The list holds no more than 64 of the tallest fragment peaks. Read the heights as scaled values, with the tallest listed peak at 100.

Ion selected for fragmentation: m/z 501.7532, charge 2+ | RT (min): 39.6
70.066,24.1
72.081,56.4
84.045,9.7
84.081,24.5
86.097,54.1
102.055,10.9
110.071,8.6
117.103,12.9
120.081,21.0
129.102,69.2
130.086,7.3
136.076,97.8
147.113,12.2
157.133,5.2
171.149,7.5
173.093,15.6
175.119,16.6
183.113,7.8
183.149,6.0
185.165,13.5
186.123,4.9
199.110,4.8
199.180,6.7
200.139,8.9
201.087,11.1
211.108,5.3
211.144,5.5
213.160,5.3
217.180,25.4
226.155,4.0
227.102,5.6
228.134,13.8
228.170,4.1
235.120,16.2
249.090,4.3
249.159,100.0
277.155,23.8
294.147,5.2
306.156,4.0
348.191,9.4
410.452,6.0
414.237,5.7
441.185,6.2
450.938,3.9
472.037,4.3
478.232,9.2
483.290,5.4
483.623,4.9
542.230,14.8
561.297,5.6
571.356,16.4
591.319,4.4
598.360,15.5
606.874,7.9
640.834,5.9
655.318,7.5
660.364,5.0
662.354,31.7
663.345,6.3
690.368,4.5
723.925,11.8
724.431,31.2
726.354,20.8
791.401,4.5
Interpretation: YIAITM[Oxidation]M[Oxidation]K
How sure: 99%
Mods: oxidation on M6 and oxidation on M7
Elemental formula: C44H75N9O13S2
Monoisotopic mass: 1001.4926 Da
Explained intensity: 50%
Bonds covered: 6 of 7
Protein's organism: Mus musculus
Order not shown by the fragments: Y1-I2
Fragment ions: 84.081 (imm K-NH3), 86.097 (imm L/I), 129.102 (y1-H2O), 130.086 (y1-NH3), 136.076 (imm Y), 147.113 (y1), 249.159 (a2), 277.155 (b2), 294.147 (y2), 348.191 (b3), 441.185 (y3), 478.232 (y4-CH4SO), 542.230 (y4), 591.319 (y5-CH4SO), 655.318 (y5), 662.354 (y6-CH4SO), 726.354 (y6)

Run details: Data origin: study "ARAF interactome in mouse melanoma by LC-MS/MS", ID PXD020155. The material is from Mus musculus. The study asks which proteins bind ARAF in NRAS-mutated mouse melanoma cells. Endogenous ARAF was immunoprecipitated from ARAF-only cells (BRAF and CRAF double knockout, 5 replicates) and from control cells with shRNA knockdown of ARAF (4 replicates). The immune complexes were compared by label-free quantitative LC-MS/MS. Conditions of this sample: strain: NRAS-mutated mouse melanoma cells; material: cultured melanoma cells; medium: HAM F-12 with 10% fetal bovine serum; extract: anti-ARAF immunoprecipitation, on-bead tryptic digest. Proteins were subjected to digestion with trypsin. The spectra come from Q Exactive HF-X, and fragmentation was by HCD.